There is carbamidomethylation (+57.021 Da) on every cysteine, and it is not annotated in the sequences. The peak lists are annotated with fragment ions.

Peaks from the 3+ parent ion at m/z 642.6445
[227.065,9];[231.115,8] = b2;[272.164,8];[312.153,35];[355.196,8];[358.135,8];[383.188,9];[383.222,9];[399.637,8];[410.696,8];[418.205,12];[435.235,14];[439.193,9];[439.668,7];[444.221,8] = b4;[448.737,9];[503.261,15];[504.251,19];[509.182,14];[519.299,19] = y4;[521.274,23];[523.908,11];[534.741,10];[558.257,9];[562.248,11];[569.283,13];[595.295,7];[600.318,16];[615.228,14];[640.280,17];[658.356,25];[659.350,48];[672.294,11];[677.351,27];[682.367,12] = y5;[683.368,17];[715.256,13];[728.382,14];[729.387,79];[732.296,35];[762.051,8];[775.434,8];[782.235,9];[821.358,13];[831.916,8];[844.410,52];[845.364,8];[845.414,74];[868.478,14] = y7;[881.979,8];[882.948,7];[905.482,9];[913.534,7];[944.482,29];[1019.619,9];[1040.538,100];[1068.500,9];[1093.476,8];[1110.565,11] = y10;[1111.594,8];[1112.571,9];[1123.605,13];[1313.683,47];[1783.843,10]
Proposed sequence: MVVNEGADGGQSVYHIHL
Est. probability: 0.90
Chemical formula: C83H128N24O27S
Precursor error: +0.8 ppm
Intensity explained: 6%
From protein: Adenosine 5'-monophosphoramidase HINT1 (Hint1, P70349)
Measured neutral mass: 1924.912 Da
Termini: one end was not made by the enzyme
Order taken from the database: M1-V2, V3-N4, E5-D8, G9-Q11, S12-V13, H15-L18

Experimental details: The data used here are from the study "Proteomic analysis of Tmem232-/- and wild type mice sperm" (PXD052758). The sample analysed here came from Mus musculus. Cleavage enzyme: trypsin. The instrument was timsTOF Pro. Processing: isotope clusters collapsed and converted to charge 1; other peaks left as measured.